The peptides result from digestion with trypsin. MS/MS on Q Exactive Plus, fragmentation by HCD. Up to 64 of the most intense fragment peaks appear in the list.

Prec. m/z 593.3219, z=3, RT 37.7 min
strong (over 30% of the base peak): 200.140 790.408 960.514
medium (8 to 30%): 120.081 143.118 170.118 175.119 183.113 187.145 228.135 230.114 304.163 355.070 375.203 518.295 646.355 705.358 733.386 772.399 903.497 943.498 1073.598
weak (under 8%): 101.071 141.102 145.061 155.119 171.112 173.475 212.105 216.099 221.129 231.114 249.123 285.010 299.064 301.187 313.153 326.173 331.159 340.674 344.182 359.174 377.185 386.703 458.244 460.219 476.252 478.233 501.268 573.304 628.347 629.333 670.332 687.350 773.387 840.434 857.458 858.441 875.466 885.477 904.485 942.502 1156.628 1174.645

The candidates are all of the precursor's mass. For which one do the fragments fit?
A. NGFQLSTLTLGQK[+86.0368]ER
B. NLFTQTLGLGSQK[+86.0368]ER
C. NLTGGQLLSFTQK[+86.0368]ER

B fits best. Count of matched b and y ions: 4 for A, 15 for B and 5 for C.

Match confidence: fairly high
Fragment ions:
101.071 imm. Q
120.081 imm. F
143.118 int(LG-CO)
145.061 int(GS)
171.112 int(LG)
175.119 y(1)
200.140 a(2)
212.105 int(TQ-H2O)
216.099 int(SQ)
221.129 int(FT-CO)
228.135 b(2)
230.114 int(TQ)
231.114 int(FT-H2O)
249.123 int(FT)
304.163 y(2)
313.153 int(TQT-H2O)
326.173 int(K[+86.0368]E-H2O)
331.159 int(TQT)
344.182 int(K[+86.0368]E)
359.174 int(FTQ-H2O)
375.203 b(3)
377.185 int(FTQ)
386.703 y(6)-H2O^2+
458.244 b(4)-H2O
476.252 b(4)
478.233 int(FTQT)
501.268 y(3)-NH3
518.295 y(3)
628.347 y(4)-H2O
629.333 y(4)-NH3
646.355 y(4)
687.350 b(6)-H2O
705.358 b(6)
733.386 y(5)
772.399 y(6)-H2O
773.387 y(6)-NH3
790.408 y(6)
857.458 b(8)-H2O
858.441 b(8)-NH3
875.466 b(8)
885.477 y(7)-H2O
903.497 y(7)
942.502 y(8)-H2O
960.514 y(8)
1073.598 y(9)
1156.628 y(10)-H2O
1174.645 y(10)